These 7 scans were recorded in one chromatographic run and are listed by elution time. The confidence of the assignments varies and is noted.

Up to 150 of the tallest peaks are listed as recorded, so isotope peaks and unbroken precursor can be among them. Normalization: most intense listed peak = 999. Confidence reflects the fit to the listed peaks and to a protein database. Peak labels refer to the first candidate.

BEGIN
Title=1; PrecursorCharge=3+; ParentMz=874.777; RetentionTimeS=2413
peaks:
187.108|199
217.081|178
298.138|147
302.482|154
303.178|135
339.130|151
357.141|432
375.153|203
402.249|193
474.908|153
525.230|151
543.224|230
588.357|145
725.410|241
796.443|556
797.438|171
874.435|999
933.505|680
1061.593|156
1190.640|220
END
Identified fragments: y3 at 303.178; y4 at 402.249; y7 at 725.410; y8 at 796.443; y9 at 933.505; y10 at 1061.593; y11 at 1190.640; b2 at 187.108; b3-H2O at 298.138; internal SE at 217.081; internal SEGT at 375.153
Potential peptides:
- VSEGTSWITGANIDEKHAHSVVAGR via the M+1 peak: 90%
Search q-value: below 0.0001
Residues whose order the peaks leave open: V1-S2, E3-D14, H19-V21, A23-R25

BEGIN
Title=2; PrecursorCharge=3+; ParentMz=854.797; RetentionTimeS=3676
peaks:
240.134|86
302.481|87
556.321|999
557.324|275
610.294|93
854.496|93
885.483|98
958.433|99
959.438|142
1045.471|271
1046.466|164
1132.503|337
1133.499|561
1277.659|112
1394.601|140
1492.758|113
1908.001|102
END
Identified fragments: y5 at 556.321; y8 at 885.483; y12 at 1277.659; y15 at 1492.758; y5 isotope at 557.324
Potential peptides:
- LDKGASVSVIVSAGPASHTLDPLNGR via the M+1 peak: 60%
- something unlisted: 40%

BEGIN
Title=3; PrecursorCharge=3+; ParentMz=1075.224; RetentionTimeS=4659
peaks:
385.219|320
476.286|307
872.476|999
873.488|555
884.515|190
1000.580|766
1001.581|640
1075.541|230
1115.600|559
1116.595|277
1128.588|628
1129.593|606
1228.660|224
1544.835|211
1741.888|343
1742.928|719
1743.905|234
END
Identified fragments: y4 at 476.286; y8 at 872.476; y9 at 1000.580; y10 at 1115.600; y15 at 1741.888; b3 at 385.219; b8 at 884.515; b10 at 1128.588; y9 isotope at 1001.581; y10 isotope at 1116.595; b10 isotope at 1129.593
Potential peptides:
- RLDLTIATEDHNTPTWEIDKPIADLTSR via the M+2 peak: 85%
- something unlisted: 15%
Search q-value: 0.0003
Residues whose order the peaks leave open: R1-D3, L4-T8, E9-D10, H11-T13, P14-I18, P21-D24, L25-R28

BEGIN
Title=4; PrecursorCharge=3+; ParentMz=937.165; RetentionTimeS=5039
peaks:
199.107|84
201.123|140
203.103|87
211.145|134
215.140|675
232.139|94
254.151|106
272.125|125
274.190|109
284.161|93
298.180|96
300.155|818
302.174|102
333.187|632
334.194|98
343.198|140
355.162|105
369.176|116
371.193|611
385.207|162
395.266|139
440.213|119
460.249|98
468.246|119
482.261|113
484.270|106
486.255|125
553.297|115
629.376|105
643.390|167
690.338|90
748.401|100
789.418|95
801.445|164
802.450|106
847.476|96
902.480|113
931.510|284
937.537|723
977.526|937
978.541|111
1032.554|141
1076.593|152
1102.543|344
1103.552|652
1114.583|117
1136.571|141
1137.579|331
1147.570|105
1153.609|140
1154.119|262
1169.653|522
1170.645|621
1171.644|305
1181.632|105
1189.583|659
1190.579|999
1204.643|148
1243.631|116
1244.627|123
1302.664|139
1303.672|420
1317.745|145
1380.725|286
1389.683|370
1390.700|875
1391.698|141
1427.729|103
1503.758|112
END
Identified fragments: y3 at 333.187; y6 at 690.338; y7 at 789.418; y8 at 902.480; y11 at 1169.653; b2 at 215.140; b3 at 302.174; b14 at 1427.729; y18-H2O^2 at 931.510; b3-H2O at 284.161; b4-H2O at 385.207; b5-H2O at 486.255; y3 isotope at 334.194
Potential peptides:
- TLSTTPEQASAARLPDPAVLVLEDGTR via the M+1 peak: 85%
- TLSTTPEQ(deam)ASAARLPDPAVLVLEDGTR: 5%
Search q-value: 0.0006
Residues whose order the peaks leave open: T1-L2, T4-L14, P15-D16, P17-V19, L22-D24, G25-R27

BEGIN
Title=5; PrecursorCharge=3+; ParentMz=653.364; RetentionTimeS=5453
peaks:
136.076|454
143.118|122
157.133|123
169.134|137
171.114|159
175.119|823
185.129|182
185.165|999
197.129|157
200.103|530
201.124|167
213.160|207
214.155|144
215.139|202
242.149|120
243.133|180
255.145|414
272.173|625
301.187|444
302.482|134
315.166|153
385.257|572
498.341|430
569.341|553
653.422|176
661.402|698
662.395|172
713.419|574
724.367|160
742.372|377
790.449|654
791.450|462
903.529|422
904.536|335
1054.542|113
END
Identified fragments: y1 at 175.119; y2 at 272.173; y3 at 385.257; y4 at 498.341; y5 at 661.402; y6 at 790.449; y7 at 903.529; b3 at 315.166; b7 at 742.372; b10 at 1054.542; y2-NH3 at 255.145; b7-H2O at 724.367; internal LA-CO at 157.133; internal LA at 185.129; internal AQ at 200.103; internal QL-CO at 214.155; internal EL-CO at 215.139; internal QL at 242.149; internal EL at 243.133; Y immonium at 136.076; y6 isotope at 791.450; y7 isotope at 904.536
Potential peptides:
- EGKAQVELAQLEYLLPR via the M+1 peak: 99%
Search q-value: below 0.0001
Residues whose order the peaks leave open: E1-K3, A4-E7, L8-Q10

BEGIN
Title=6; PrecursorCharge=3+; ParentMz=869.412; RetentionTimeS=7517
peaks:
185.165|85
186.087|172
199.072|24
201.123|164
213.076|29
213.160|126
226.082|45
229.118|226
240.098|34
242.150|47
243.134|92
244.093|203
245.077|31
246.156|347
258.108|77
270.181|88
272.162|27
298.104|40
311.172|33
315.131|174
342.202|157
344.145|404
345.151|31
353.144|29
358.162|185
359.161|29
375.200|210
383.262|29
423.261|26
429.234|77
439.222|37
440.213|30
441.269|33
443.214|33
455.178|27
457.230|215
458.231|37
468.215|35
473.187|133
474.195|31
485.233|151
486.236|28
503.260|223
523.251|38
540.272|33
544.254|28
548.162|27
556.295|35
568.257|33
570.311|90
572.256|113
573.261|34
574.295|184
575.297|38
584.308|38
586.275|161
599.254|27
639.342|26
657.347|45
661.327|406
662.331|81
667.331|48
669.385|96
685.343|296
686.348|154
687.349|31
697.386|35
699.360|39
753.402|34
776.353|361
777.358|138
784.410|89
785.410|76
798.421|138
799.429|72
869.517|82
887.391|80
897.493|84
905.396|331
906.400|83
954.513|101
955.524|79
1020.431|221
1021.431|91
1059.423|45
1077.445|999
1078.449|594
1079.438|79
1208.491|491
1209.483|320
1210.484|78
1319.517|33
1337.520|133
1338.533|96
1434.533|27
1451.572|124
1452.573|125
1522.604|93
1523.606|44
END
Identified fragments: y2 at 246.156; y3 at 375.200; y4 at 503.260; y5 at 574.295; y6 at 661.327; y7 at 776.353; y8 at 905.396; y9 at 1020.431; y10 at 1077.445; y11 at 1208.491; y12 at 1337.520; y13 at 1451.572; y14 at 1522.604; b2 at 229.118; b3 at 344.145; b4 at 457.230; b5 at 586.275; b6 at 685.343; b7 at 798.421; y8-H2O at 887.391; y10-H2O at 1059.423; y12-H2O at 1319.517; y13-NH3 at 1434.533; b4-H2O at 439.222; b5-H2O at 568.257; b6-H2O at 667.331; a2 at 201.123; a4 at 429.234; a6 at 657.347; internal VL-CO at 185.165; internal AN at 186.087; internal VL at 213.160; internal NE-H2O at 226.082; internal QE-H2O at 240.098; internal GLA at 242.150; internal LE at 243.134; internal NE at 244.093; internal DE at 245.077; internal QE at 258.108; internal ANE at 315.131; internal LEV at 342.202; internal DLE at 358.162; internal DDLE at 473.187; b3 isotope at 345.151; b4 isotope at 458.231; internal DDLE isotope at 474.195; y5 isotope at 575.297; y6 isotope at 662.331; b6 isotope at 686.348; b6 2nd isotope at 687.349; y7 isotope at 777.358; b7 isotope at 799.429; y8 isotope at 906.400; y9 isotope at 1021.431; y10 isotope at 1078.449; y12 isotope at 1338.533; y13 isotope at 1452.573; y14 isotope at 1523.606
Potential peptides:
- LDDLEVLIGLANEMGDEDSAQEAR via the M+3 peak: 99%
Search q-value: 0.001
Residues whose order the peaks leave open: L1-D2, I8-L10, A23-R24

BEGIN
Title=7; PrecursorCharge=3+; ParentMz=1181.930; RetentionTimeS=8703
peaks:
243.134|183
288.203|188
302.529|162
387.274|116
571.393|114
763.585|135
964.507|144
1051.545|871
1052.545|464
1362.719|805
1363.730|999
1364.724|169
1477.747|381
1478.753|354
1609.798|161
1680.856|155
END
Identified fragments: y2 at 288.203; y3 at 387.274; y5 at 571.393; y8 at 964.507; y9 at 1051.545; y12 at 1362.719; y13 at 1477.747; b2 at 243.134; y9 isotope at 1052.545; y12 isotope at 1363.730; y12 2nd isotope at 1364.724; y13 isotope at 1478.753
Potential peptides:
- LEFASLSTTGGTVGELLDAAMDPTISYDDLAVIR via the M+2 peak: 60%
- something unlisted: 40%

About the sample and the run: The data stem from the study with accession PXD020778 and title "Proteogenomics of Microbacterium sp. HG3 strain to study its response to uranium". The sample originates from Microbacterium sp. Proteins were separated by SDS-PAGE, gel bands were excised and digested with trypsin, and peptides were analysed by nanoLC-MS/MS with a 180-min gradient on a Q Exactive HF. Conditions of this sample: strain: HG3. The enzyme used for digestion was trypsin. Tandem mass spectra were obtained on Q Exactive HF.